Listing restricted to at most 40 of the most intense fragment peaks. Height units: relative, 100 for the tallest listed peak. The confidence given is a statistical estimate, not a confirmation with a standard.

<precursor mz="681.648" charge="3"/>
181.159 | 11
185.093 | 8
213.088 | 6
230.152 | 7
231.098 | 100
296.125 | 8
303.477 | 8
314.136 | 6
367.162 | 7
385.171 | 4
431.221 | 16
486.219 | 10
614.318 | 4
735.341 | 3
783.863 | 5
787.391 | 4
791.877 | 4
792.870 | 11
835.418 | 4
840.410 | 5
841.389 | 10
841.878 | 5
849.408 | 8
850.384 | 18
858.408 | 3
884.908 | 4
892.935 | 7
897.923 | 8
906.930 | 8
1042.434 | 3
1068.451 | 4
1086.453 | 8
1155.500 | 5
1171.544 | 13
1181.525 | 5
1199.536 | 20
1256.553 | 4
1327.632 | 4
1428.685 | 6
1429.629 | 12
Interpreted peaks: y2 +PD = 231.098 | y7 = 787.391 | y12 = 1429.629 | b2 +DP = 213.088 | b3 +T = 314.136 | b4 +A = 385.171 | b5 +T = 486.219 | b6 +K = 614.318 | b8 +PE = 840.410 | b11 +DWD = 1256.553 | b15++ = 850.384 | b16++ +I = 906.930 | b3-H2O = 296.125 | b4-H2O = 367.162 | b15-H2O++ = 841.389 | b15-NH3++ = 841.878 | b16-H2O++ = 897.923 | a2 = 185.093 | TK internal = 230.152
Best match: DPTATKPEDWDDRATIPD
ID confidence: secure, 99%
Modifications: none
Chemical formula: C87H131N23O34
Theoretical neutral mass: 2041.9229 Da
Matched intensity: 61%
Backbone bonds with an ion: 9 of 17
Source protein: Calreticulin (Calr, P29413)
Residues: 210-227
Organism: Drosophila melanogaster
Measured neutral mass: 2041.922 Da
Peptide ends: one end was not made by the enzyme

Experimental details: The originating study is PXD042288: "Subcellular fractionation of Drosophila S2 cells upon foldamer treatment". This one is from Drosophila melanogaster. Recorded for this sample: material: cultured cells; medium: Schneider's Drosophila medium; time: 48 h. Proteolytic enzyme: trypsin. Note that the data were acquired on Q Exactive HF with HCD fragmentation.